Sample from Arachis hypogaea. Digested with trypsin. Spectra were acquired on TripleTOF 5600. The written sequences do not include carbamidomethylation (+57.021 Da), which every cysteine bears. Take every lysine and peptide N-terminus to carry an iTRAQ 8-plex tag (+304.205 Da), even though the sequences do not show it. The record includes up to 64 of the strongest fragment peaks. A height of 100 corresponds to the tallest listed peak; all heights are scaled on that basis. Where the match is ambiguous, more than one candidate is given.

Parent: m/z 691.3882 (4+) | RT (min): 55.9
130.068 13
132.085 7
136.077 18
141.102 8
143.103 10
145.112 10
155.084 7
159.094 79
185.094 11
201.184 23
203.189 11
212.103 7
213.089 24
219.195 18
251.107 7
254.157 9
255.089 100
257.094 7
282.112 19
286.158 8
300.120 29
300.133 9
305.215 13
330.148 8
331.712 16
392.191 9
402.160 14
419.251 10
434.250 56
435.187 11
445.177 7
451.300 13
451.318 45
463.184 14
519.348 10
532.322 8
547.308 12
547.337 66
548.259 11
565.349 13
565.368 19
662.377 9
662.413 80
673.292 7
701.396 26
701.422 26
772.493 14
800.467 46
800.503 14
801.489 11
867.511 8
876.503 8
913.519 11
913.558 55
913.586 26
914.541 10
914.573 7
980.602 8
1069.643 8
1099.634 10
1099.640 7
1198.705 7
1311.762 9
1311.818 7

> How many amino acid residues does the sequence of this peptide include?
19 amino acid residues.

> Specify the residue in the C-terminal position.
Lysine [K].

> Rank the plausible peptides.
- ELPGVLWVLPDSYLDVPNK - high

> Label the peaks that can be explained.
  662.41 y3+
  159.09 Imm-W
  547.34 b2+
  434.25 b1+
  913.56 b6+
  800.47 b5+
  451.32 y1+
  300.12 int. PDS
  701.42 b4+
  565.37 y2+
  136.08 Imm-Y
  331.71 y3++
  463.18 int. PDSY
  519.35 a2+
  876.50 y5+
  1198.71 b8+
  1311.82 b9+
  212.10 int. PN
  1099.64 b7+

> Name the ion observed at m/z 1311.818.
The peak at m/z 1311.818 is b9+: the first 9 residues (ELPGVLWVL), charge 1+.

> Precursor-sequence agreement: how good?
A theoretical m/z of 691.3952 puts the error at -10.1 ppm.

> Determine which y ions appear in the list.
y1, y2, y3 and y5.

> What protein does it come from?
MORF/ORRM1/DAG-like MORF domain-containing protein (Ahy_A01g001011, A0A445EM34), residues 771 to 789 (shared; other genes: 3).